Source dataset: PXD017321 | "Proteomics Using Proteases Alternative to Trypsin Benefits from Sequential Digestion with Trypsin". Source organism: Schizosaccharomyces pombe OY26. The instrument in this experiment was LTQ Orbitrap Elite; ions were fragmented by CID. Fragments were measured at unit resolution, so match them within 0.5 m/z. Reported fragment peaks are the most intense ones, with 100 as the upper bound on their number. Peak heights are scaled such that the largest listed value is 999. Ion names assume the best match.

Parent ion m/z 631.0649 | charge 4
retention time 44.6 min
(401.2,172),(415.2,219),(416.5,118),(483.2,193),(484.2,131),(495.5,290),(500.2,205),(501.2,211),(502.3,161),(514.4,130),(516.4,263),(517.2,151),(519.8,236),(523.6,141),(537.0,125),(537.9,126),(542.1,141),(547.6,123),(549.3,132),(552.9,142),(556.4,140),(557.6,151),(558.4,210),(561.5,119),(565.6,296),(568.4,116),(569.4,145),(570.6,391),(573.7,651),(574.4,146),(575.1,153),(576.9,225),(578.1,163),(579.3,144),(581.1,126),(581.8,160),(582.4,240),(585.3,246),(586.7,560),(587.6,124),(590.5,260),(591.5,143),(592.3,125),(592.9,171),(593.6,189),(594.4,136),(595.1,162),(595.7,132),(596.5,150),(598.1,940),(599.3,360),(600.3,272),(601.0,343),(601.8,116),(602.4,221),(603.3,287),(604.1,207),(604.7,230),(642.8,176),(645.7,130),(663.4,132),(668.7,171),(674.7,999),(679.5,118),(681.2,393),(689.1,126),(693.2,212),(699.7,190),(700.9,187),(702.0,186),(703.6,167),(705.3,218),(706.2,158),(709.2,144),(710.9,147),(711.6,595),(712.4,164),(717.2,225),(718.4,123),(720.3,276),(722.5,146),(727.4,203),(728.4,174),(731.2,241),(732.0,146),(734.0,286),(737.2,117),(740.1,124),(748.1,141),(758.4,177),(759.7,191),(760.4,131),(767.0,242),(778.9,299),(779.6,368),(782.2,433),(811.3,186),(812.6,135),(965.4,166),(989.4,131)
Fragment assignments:
693.2  y6
989.4  y9
674.7  y19^3
501.2  b4
598.1  b5
965.4  b8
767.0  b14^2
782.2  b22^3
681.2  y13^2 or b6-H2O
599.3  b5 M+1
Potential peptides:
  DEKQPTEHPVSANVPAKSEKAVC[Carbamidomethyl] 0.99
Mods: carbamidomethylation on C23
Molecular formula: C106H173N31O38S
Monoisotopic mass: 2520.2279 Da
Error: +1.0 ppm
Explained intensity: 19%
Protein: CRAL-TRIO domain-containing protein C23B6.04c (SPCC23B6.04c, Q9UU99)
Protein positions: 229-251
Precursor neutral mass: 2520.230 Da